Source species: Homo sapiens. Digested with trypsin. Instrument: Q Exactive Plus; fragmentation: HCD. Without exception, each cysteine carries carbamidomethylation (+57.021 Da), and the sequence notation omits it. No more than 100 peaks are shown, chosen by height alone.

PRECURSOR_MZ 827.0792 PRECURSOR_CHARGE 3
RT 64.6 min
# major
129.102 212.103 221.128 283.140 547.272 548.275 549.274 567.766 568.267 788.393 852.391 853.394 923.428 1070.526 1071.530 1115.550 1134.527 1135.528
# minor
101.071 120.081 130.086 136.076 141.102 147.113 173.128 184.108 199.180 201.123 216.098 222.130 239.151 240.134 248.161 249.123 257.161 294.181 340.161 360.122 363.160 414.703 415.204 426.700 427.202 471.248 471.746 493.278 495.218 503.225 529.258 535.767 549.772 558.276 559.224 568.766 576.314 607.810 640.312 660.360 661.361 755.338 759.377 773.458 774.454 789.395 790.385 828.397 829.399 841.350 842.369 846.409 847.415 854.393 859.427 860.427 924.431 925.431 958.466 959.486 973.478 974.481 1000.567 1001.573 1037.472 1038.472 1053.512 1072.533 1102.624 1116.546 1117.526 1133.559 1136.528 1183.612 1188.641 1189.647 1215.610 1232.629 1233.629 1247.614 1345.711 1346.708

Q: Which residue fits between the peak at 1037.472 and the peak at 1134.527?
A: Measured gap 97.055 versus residue mass 97.053: a match to proline (P).

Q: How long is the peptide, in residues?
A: 23 residues long.

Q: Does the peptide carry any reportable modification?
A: Yes, as follows: oxidation on M19.

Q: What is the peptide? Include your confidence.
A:
1. KQPAGNYSLSSVLPNAPDM[Oxidation]AQFK [99%]

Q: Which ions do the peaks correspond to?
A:
101.071 imm(Q)
120.081 b2-H2O++
129.102 y1-H2O
130.086 y1-NH3
136.076 imm(Y)
147.113 y1
173.128 internal SL-CO
184.108 internal PN-CO
201.123 internal SL
212.103 internal PN
239.151 b2-H2O
240.134 b2-NH3
257.161 b2
283.140 internal PNA
294.181 y2
340.161 internal PAGN
360.122 internal PDM[Oxidation]
414.703 b8-H2O++
415.204 b8-H2O++ iso1
426.700 y7++
427.202 y7++ iso1
471.248 b9-H2O++
471.746 b9-H2O++ iso1
493.278 y4
495.218 internal PNAPD
503.225 internal PAGNY
535.767 y10-CH4SO++
558.276 b11-H2O++
567.766 y10++
568.267 y10++ iso1
568.766 y10++ iso2
576.314 y5-CH4SO
607.810 b12-H2O++
640.312 y5
755.338 y6
759.377 b7
788.393 y7-CH4SO
789.395 y7-CH4SO iso1
846.409 b8
847.415 b8 iso1
852.391 y7
853.394 y7 iso1
854.393 y7 iso2
859.427 y8-CH4SO
860.427 y8-CH4SO iso1
923.428 y8
924.431 y8 iso1
925.431 y8 iso2
959.486 b9
973.478 y9-CH4SO
974.481 y9-CH4SO iso1
1037.472 y9
1038.472 y9 iso1
1070.526 y10-CH4SO
1071.530 y10-CH4SO iso1
1072.533 y10-CH4SO iso2
1115.550 b11-H2O
1116.546 b11-H2O iso1
1133.559 b11
1134.527 y10
1135.528 y10 iso1
1136.528 y10 iso2
1183.612 y11-CH4SO
1215.610 b12-NH3
1232.629 b12
1233.629 b12 iso1
1247.614 y11
1345.711 b13
1346.708 b13 iso1